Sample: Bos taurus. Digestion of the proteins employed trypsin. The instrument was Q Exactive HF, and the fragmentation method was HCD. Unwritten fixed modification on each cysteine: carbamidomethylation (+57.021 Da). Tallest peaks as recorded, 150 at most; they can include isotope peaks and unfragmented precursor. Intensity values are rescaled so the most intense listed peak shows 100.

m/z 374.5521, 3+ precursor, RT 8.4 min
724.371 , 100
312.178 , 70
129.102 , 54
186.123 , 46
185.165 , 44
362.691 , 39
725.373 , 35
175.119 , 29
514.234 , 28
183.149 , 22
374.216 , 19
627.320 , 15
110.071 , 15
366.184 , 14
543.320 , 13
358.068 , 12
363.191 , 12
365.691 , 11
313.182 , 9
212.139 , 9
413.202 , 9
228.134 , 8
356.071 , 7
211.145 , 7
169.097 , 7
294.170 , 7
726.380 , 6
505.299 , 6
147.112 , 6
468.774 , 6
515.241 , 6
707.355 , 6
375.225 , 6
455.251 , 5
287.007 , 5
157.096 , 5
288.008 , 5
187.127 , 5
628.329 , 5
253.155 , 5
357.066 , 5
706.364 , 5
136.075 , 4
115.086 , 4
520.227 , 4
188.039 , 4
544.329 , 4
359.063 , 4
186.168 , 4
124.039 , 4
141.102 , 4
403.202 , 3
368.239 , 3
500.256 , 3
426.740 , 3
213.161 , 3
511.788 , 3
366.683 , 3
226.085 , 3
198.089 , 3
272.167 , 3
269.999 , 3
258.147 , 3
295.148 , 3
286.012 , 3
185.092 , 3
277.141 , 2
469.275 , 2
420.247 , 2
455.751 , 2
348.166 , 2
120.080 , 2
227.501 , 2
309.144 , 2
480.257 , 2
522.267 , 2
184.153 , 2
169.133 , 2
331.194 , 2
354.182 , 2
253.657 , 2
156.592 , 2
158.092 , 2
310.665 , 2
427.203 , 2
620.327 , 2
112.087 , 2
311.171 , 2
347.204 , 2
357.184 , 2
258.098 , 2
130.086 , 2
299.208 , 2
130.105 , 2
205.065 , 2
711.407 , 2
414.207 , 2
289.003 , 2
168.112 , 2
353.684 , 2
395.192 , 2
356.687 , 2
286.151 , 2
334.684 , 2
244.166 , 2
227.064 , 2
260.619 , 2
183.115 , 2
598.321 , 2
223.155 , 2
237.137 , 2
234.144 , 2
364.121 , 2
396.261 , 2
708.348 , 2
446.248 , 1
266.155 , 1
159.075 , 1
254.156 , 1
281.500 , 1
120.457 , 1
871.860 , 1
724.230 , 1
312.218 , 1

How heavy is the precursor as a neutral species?
1120.634 Da = 3 × (m/z − 1.00728).

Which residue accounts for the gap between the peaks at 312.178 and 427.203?
Spacing 115.025 -> aspartate (D), residue mass 115.027.

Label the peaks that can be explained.
724.371 y6
312.178 y2
186.123 internal-GK
185.165 a2
362.691 y6(2+)
725.373 y6 13C
175.119 y1
514.234 y4
183.149 internal-PI-CO
627.320 y5
110.071 immonium H
363.191 y6(2+) 13C
313.182 y2 13C
413.202 internal-PISD
211.145 internal-PI
294.170 y2-H2O
726.380 y6 13C2
515.241 y4 13C
707.355 y6-NH3
455.251 y8(2+)
187.127 internal-GK 13C
628.329 y5 13C
706.364 y6-H2O
186.168 a2 13C
426.740 y7(2+)
213.161 b2
511.788 y9(2+)
295.148 y2-NH3
455.751 y8(2+) 13C
184.153 internal-PI-CO 13C
354.182 y6-NH3(2+)
156.592 y2(2+)
158.092 y1-NH3
427.203 y3
112.087 immonium R-NH3
299.208 internal-IGK
414.207 internal-PISD 13C
353.684 y6-H2O(2+)
396.261 internal-IGKP
446.248 y8-H2O(2+)

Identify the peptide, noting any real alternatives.
  VIGKPISDHR | almost certain